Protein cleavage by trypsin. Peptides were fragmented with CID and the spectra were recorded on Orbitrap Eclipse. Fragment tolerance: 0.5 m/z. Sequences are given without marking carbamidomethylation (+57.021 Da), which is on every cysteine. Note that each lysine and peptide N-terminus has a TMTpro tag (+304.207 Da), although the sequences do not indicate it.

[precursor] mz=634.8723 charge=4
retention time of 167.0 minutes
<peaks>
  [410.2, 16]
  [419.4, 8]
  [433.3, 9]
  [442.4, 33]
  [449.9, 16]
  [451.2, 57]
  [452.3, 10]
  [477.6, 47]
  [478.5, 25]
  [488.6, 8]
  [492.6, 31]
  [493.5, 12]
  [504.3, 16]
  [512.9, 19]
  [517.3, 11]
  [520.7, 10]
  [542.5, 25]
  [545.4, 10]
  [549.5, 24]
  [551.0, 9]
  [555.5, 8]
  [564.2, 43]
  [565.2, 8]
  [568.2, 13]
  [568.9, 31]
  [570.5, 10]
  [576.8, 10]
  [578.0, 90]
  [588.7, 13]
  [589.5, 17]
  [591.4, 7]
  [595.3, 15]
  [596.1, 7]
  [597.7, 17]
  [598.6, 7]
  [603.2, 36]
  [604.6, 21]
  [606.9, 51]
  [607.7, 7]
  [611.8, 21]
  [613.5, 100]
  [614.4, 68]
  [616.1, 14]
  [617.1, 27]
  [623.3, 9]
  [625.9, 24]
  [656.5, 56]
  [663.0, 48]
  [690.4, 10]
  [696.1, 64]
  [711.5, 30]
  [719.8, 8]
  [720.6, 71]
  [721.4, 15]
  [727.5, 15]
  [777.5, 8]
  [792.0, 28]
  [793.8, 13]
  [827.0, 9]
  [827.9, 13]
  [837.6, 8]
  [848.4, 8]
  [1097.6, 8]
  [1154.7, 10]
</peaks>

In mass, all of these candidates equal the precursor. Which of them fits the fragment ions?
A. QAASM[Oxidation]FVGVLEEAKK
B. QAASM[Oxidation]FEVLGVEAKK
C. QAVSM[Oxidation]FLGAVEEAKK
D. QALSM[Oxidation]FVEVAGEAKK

Answer C: QAVSM[Oxidation]FLGAVEEAKK. b and y ion matches: 10 for A, 8 for B, 15 for C and 11 for D.

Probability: 99%
Identified fragments: 419.4 is b5^2, 433.3 is b1, 442.4 is y2^2, 451.2 is y1, 452.3 is y1+i, 504.3 is b2, 542.5 is y4^2, 549.5 is b7^2, 568.9 is b8-H2O^2, 578.0 is b8^2, 603.2 is b3, 606.9 is y5^2, 613.5 is b9^2, 656.5 is y6^2, 663.0 is b10^2, 690.4 is b4, 720.6 is y8^2, 727.5 is b11^2, 792.0 is b12^2, 827.9 is b13^2, 837.6 is b5, 1097.6 is b7, 1154.7 is b8